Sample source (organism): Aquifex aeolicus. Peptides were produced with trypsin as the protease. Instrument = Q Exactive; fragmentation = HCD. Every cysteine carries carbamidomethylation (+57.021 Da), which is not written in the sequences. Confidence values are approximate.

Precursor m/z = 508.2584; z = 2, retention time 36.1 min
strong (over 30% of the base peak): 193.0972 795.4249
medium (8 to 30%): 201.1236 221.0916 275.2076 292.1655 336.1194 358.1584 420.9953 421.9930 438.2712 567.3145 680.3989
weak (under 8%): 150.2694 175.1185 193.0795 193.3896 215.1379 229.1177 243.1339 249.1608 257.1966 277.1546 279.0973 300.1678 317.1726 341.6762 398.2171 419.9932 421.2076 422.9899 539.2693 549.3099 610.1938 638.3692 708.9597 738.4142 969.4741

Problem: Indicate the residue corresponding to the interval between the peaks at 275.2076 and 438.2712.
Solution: Subtraction gives 163.0636, which matches the residue mass of tyrosine (Y) (163.0633).

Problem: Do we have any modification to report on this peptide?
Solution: No modification to report.

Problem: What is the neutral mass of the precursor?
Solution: 1014.502 Da, from (m/z − 1.00728) × 2.

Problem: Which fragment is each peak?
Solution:
- 275.2076: y2 +KK
- 438.2712: y3 +Y
- 567.3145: y4 +E
- 680.3989: y5 +I
- 795.4249: y6 +D
- 398.2171: y6(2+)
- 221.0916: b2 +GY
- 336.1194: b3 +D
- 257.1966: y2-H2O
- 193.0972: a2
- 201.1236: internal DI-CO
- 215.1379: internal IE-CO
- 229.1177: internal DI
- 243.1339: internal IE
- 279.0973: internal YD
- 292.1655: internal YK
- 358.1584: internal DIE
- 421.2076: internal EYK

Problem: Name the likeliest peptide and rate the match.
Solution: GYDIEYKK
Est. probability: 0.99